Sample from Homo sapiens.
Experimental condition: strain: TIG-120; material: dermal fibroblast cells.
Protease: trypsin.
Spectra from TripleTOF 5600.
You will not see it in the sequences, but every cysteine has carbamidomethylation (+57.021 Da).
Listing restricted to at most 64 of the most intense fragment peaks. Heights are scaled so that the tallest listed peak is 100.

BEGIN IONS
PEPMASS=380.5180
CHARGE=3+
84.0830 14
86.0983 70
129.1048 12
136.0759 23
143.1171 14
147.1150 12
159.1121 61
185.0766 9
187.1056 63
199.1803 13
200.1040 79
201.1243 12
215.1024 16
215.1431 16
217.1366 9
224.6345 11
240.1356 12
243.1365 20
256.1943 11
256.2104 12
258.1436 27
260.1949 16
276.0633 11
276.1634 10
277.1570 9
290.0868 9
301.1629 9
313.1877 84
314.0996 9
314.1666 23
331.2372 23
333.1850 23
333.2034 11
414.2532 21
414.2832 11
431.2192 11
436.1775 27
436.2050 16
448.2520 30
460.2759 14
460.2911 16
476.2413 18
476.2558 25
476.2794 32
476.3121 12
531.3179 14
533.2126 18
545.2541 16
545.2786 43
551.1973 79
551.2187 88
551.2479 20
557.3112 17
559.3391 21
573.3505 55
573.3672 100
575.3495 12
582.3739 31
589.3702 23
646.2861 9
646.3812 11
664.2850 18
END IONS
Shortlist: {"AQLYIDCEK": "98%"}
Theoretical neutral mass: 1138.5329 Da | Explained intensity: 31% | Backbone bonds with an ion: 6 of 8 | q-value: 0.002 | Organism: Homo sapiens | Measured neutral mass: 1138.532 Da | Order not fixed by the main ion series: A1-Q2, C7-E8
Peak labels: immonium L/I = 86.0983 | immonium Y = 136.0759 | y1 = 147.1150 | b2 = 200.1040 | y2-H2O = 258.1436 | b3 = 313.1877 | y3 = 436.1775 | b4 = 476.2558 | y4-H2O = 533.2126 | y4 = 551.2187 | y5-H2O = 646.2861 | y5 = 664.2850